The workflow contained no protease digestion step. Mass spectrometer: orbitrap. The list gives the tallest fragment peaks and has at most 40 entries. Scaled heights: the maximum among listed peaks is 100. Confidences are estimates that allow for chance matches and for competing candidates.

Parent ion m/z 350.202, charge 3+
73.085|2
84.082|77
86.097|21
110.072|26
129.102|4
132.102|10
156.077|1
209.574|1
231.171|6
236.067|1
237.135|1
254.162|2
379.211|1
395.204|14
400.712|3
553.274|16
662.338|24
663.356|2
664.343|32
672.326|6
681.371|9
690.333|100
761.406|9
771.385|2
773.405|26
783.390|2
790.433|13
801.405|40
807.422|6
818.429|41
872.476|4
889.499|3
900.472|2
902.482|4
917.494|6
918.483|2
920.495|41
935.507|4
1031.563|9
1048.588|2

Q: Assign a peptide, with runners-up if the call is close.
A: {"KPRSPDHVL": "99%"}

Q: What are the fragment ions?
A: 690.333 int(PRSPDH), 84.082 imm. K-NH3, 920.495 y8+, 818.429 b7+, 801.405 b7-NH3+, 664.343 b6-NH3+, 110.072 imm. H, 86.097 imm. L/I, 553.274 int(PRSPD), 790.433 a7+, 132.102 y1+, 681.371 b6+, 917.494 b8+, 231.171 y2+, 902.482 y8-H2O+, 889.499 a8+, 400.712 b7-H2O++, 1048.588 parent+, 900.472 b8-NH3+, 254.162 int(PR), 663.356 b6-H2O+, 237.135 int(HV)

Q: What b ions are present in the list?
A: b6, b7 and b8.

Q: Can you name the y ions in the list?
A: y1, y2 and y8.